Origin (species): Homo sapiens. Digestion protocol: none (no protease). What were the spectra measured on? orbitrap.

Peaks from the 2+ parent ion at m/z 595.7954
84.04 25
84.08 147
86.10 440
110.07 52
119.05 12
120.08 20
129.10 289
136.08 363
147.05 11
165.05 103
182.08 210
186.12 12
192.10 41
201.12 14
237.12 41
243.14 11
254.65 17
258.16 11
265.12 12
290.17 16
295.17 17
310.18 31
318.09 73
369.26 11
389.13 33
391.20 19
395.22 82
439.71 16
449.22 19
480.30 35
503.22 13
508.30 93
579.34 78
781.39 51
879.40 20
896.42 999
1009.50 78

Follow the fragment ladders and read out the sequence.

The neutral mass calculated from the precursor m/z 595.7954 and charge 2+ is 1189.576 Da.

b ions read from the N-terminal end; the starting point is a proton (1.007):
b2 258.16: +257.15 = possibly E + K, or R + T
b3 395.22: +137.06 = H
b4 508.30: +113.08 = L/I
b5 579.34: +71.04 = A
b7 781.39: +202.05 = possibly D + S
b8 896.42: +115.03 = D
b9 1009.50: +113.08 = L/I
Difference between MH+ less water and the last b ion: 163.07 = Y

Together the steps give <gap 257.15>HLA<gap 202.05>DLY, with each open stretch written as its mass. I and L are not distinguished.

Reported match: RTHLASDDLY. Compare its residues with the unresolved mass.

257.15: RT, 257.149 by calculation
202.05: SD, 202.059 by calculation
Calculated mass 1189.573 Da; observed 1189.576 Da.

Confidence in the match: 99%
Interpreted peaks: 896.42 b8 | 86.10 imm(L/I) | 136.08 imm(Y) | 182.08 y1 | 508.30 b4 | 395.22 b3 | 579.34 b5 | 1009.50 b9 | 318.09 int. SDD | 110.07 imm(H) | 781.39 b7 | 480.30 a4 | 389.13 int. ASDD | 879.40 b8-NH3 | 391.20 b7^2 | 295.17 y2 | 290.17 b5^2 | 439.71 b8-H2O^2 | 258.16 b2